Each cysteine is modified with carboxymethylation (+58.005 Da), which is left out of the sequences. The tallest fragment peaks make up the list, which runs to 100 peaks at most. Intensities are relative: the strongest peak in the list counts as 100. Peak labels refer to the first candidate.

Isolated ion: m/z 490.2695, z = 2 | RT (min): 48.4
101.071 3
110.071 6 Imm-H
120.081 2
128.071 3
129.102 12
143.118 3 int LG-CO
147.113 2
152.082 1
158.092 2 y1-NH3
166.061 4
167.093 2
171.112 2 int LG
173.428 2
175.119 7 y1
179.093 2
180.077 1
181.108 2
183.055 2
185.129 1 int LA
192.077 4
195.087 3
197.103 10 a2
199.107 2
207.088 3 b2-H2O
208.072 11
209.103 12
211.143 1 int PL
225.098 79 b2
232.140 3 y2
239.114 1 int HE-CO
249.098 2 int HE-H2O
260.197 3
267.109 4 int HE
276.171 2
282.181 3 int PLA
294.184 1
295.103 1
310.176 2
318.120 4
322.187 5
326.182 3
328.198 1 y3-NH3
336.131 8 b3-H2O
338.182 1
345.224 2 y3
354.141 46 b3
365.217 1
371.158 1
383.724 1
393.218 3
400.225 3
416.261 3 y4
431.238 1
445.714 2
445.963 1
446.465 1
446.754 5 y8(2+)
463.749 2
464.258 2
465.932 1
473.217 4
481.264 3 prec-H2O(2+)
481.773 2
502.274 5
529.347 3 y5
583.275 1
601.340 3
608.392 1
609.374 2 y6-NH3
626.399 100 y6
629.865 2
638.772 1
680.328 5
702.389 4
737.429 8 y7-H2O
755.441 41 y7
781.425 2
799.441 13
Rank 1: SHEPLALGR
Certainty: confident, 99%
Molecular formula: C42H70N14O13
Precursor mass error: -0.2 ppm
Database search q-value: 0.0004
Protein: Basement membrane-specific heparan sulfate proteoglycan core protein (Hspg2, Q05793)
Location: 3321-3329
Taxon: Mus musculus
Residues the ladder does not order: none

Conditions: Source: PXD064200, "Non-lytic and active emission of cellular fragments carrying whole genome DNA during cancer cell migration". Source species: Mus musculus. The study characterises large non-lytic cellular fragments, termed motile vesicles (MoVes), released by migrating cancer cells, and asks whether they carry genomic DNA and distinct proteins. Vesicle proteins isolated from the conditioned medium of mouse 4T1 breast cancer cells were profiled by LC-MS/MS. Only one run is deposited here, so no comparisons are supported. Proteins were subjected to digestion with trypsin. Instrument | Orbitrap Fusion.